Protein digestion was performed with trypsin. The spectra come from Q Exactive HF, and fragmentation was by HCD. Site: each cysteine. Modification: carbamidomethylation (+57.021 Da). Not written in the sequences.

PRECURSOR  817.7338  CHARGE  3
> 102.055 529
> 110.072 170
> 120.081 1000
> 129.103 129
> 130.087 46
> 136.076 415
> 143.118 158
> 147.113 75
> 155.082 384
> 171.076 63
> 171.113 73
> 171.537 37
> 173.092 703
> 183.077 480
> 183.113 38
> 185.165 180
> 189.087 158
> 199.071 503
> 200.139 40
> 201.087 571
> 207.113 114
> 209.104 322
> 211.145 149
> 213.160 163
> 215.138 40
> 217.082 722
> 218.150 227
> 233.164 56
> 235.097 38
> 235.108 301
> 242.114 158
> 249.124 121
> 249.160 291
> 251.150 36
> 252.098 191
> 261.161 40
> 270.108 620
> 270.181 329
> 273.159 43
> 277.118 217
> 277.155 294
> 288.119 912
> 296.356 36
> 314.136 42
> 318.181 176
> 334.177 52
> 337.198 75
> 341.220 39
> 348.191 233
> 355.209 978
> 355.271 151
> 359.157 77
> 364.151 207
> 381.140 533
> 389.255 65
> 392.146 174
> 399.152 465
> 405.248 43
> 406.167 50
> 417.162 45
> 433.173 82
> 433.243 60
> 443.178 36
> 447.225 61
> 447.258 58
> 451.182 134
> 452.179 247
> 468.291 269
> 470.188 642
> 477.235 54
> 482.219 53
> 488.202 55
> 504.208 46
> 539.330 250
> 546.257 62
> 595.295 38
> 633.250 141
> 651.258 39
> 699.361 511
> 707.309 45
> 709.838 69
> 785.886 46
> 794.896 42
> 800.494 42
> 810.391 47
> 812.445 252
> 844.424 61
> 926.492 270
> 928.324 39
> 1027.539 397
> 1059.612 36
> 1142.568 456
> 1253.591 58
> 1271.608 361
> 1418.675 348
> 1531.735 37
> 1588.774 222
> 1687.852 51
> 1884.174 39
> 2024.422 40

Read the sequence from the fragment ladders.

With a charge of 3+, the precursor at m/z 817.7338 amounts to 2450.180 Da as a neutral molecule.

Starting from water plus a proton (19.018), the y series reads from the C-terminus:
y1 147.113: +128.095 = K
y2 218.150: +71.037 = A
y3 355.209: +137.059 = H
y4 468.291: +113.082 = L/I
y5 539.330: +71.039 = A
y6 699.361: +160.031 = C(+57.02)
y7 812.445: +113.084 = L/I
y8 926.492: +114.047 = N
y9 1027.539: +101.047 = T
y10 1142.568: +115.029 = D
y11 1271.608: +129.040 = E
y12 1418.675: +147.067 = F
y14 1588.774: +170.099 = a gap, perhaps A + V, or G + L/I
y15 1687.852: +99.078 = V
Interval from the last y ion to the full peptide (MH+): 763.33 = a stretch that the mass alone does not identify

From the N-terminus, the b series, with one proton (1.007) as its origin:
b2 201.087: +200.080 = a gap, perhaps A + E
b3 288.119: +87.032 = S
b4 417.162: +129.043 = E
b5 488.202: +71.040 = A
b6 651.258: +163.056 = Y

Joining the ladders at b 651.258 and y 1687.852: 113.08 = L/I

Together the steps give <200.080>SEAYLV<170.099>FEDTNLCALHAK, with each open stretch written as its mass. Any L could be I.

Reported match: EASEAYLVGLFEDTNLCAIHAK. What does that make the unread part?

200.080 Da is EA, whose residues add up to 200.080.
170.099 Da is GL, whose residues add up to 170.106.
Its calculated mass is 2450.179 Da, and the precursor gives 2450.180.

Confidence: 99%
Ions assigned: 102.06 [a(1)]; 110.07 [imm. H]; 120.08 [imm. F]; 129.10 [y(1)-H2O]; 130.09 [y(1)-NH3]; 136.08 [imm. Y]; 143.12 [int. GL-CO]; 147.11 [y(1)]; 171.11 [int. GL]; 173.09 [a(2)]; 183.08 [b(2)-H2O]; 185.17 [int. LV-CO]; 189.09 [int. SE-CO]; 199.07 [int. SE-H2O]; 200.14 [y(2)-H2O]; 201.09 [b(2)]; 207.11 [int. AY-CO]; 209.10 [int. HA]; 213.16 [int. LV]; 217.08 [int. SE]; 218.15 [y(2)]; 233.16 [int. LF-CO]; 235.11 [int. AY]; 249.12 [int. FE-CO]; 249.16 [int. YL-CO]; 251.15 [int. IH]; 261.16 [int. LF]; 270.11 [b(3)-H2O]; 270.18 [int. LVG]; 277.12 [int. FE]; 277.16 [int. YL]; 288.12 [b(3)]; 318.18 [int. GLF]; 337.20 [y(3)-H2O]; 348.19 [int. AYL]; 355.21 [y(3)]; 359.16 [int. ASEA]; 364.15 [int. EAY]; 392.15 [int. FED]; 399.15 [b(4)-H2O]; 417.16 [b(4)]; 433.24 [int. YLVG]; 447.23 [int. GLFE]; 447.26 [int. AYLV]; 451.18 [int. SEAY]; 468.29 [y(4)]; 470.19 [b(5)-H2O]; 477.24 [int. EAYL]; 482.22 [int. CAIH]; 488.20 [b(5)]; 539.33 [y(5)]; 633.25 [b(6)-H2O]; 651.26 [b(6)]; 699.36 [y(6)]; 709.84 [y(12)^2]; 785.89 [y(14)-H2O^2]; 794.90 [y(14)^2]; 812.45 [y(7)]; 844.42 [y(15)^2]; 926.49 [y(8)]; 1027.54 [y(9)]; 1142.57 [y(10)]; 1253.59 [y(11)-H2O]; 1271.61 [y(11)]; 1418.68 [y(12)]; 1588.77 [y(14)]; 1687.85 [y(15)]